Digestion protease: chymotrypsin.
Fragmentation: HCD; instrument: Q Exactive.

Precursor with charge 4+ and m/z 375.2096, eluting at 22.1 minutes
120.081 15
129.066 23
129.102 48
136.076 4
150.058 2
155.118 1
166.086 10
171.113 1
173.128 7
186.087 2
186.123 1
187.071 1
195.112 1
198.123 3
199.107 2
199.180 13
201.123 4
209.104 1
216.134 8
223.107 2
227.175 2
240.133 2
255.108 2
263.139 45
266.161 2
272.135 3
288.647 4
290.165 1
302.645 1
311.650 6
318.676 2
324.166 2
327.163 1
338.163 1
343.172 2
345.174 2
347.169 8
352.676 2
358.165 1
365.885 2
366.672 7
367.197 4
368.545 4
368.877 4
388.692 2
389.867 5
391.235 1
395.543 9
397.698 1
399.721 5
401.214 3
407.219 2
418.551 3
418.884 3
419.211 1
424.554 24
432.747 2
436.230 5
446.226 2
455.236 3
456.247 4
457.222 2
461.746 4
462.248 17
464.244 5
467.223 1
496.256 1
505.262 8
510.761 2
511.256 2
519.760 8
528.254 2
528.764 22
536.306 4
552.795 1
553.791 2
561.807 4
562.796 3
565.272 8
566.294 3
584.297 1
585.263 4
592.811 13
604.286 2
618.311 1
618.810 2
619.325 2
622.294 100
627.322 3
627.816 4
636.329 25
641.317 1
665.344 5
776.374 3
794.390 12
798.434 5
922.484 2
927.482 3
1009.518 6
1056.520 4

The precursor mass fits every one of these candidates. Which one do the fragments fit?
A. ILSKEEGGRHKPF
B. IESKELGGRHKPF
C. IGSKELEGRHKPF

The answer is ILSKEEGGRHKPF, option A.

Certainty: 99%
Peak labels: 120.081 = F immonium, 166.086 = y1, 199.180 = a2, 227.175 = b2, 263.139 = y2, 327.163 = internal SKE-18, 345.174 = internal SKE, 391.235 = y3, 395.543 = y10^3, 399.721 = y7^2, 424.554 = y11^3, 455.236 = y8-18^2, 462.248 = y12^3, 464.244 = y8^2, 519.760 = y9-18^2, 528.764 = y9^2, 584.297 = y10-17^2, 592.811 = y10^2, 627.322 = y11-18^2, 627.816 = y11-17^2, 636.329 = y11^2, 798.434 = y7, 927.482 = y8, 1056.520 = y9